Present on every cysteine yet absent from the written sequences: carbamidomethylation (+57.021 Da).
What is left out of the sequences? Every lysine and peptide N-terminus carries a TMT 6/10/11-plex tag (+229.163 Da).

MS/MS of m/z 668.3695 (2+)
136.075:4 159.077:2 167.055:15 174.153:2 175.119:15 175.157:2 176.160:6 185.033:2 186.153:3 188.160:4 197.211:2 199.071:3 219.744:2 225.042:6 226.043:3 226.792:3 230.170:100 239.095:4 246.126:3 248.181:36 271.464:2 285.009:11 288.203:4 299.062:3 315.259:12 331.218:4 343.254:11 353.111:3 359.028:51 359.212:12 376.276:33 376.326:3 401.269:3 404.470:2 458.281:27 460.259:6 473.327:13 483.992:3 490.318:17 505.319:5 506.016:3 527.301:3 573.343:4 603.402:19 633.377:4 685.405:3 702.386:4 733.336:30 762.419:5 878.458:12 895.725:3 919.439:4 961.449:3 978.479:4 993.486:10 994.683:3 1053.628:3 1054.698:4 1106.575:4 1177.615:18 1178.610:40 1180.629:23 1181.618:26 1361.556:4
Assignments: 376.276 [y1] | 490.318 [y2] | 603.402 [y3] | 878.458 [y5] | 993.486 [y6] | 343.254 [b1] | 458.281 [b2] | 733.336 [b4] | 315.259 [a1] | 230.170 [intact tag]
Call: LDCDINK (95%)
Chemical formula: C51[13C]8H100N12[15N]2O18S; Calculated monoisotopic mass: 1334.7270 Da; Bonds covered: 5 of 6; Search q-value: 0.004; Taxon: Homo sapiens; Precursor neutral mass: 1334.724 Da; Residues the ladder does not order: C3-D4
Likely interfering peptide: ETIEQEK, 2+, precursor 667.88. Ions: 460.259 [b2] | 505.319 [y2] | 573.343 [b3] | 633.377 [y3] | 702.386 [b4] | 762.419 [y4]

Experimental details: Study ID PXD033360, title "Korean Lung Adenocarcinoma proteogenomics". The sample was sourced from Homo sapiens. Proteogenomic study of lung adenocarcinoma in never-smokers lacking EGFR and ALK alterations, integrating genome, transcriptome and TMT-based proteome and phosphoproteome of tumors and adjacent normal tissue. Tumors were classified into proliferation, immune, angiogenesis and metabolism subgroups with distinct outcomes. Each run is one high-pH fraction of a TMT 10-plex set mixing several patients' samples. Experimental condition: material: lung tissue; clinical group: never-smoker lung adenocarcinoma without EGFR or ALK alteration; extract: tryptic peptides, high-pH reversed-phase fraction, global proteome; fraction: 13. The peptides come from proteins digested with trypsin. The peptide ions were fragmented by HCD; the mass spectrometer was Q Exactive.